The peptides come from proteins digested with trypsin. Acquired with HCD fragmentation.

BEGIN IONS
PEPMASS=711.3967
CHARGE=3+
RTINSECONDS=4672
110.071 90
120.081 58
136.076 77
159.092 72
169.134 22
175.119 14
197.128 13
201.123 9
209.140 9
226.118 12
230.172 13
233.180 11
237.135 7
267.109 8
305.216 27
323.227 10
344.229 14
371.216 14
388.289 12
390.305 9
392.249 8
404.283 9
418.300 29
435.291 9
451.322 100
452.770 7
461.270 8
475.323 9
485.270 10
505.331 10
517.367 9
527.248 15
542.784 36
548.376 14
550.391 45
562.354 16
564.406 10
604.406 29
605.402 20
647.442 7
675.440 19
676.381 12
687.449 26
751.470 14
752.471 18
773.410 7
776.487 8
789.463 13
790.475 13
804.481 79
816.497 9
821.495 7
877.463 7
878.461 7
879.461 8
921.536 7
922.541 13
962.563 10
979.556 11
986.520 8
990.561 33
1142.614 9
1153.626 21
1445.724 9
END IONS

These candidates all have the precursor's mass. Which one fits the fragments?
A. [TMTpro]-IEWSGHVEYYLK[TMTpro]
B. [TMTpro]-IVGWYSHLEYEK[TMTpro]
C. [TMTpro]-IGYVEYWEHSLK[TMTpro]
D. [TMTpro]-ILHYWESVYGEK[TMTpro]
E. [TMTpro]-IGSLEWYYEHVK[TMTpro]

Pick E, [TMTpro]-IGSLEWYYEHVK[TMTpro]. Per candidate, the matched b and y ions number 4 for A, 3 for B, 4 for C, 2 for D and 15 for E.

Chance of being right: 99%
Explained peaks: 451.322 y1 | 550.391 y2 | 687.449 y3 | 344.229 y3^2 | 816.497 y4 | 979.556 y5 | 1142.614 y6 | 418.300 b1 | 475.323 b2 | 562.354 b3 | 675.440 b4 | 804.481 b5 | 990.561 b6 | 1153.626 b7 | 1445.724 b9 | 390.305 a1 | 647.442 a4 | 776.487 a5 | 962.563 a6 | 201.123 internal SL | 209.140 internal HV-CO | 237.135 internal HV | 267.109 internal EH | 110.071 H immonium | 136.076 Y immonium | 159.092 W immonium | 305.216 intact tag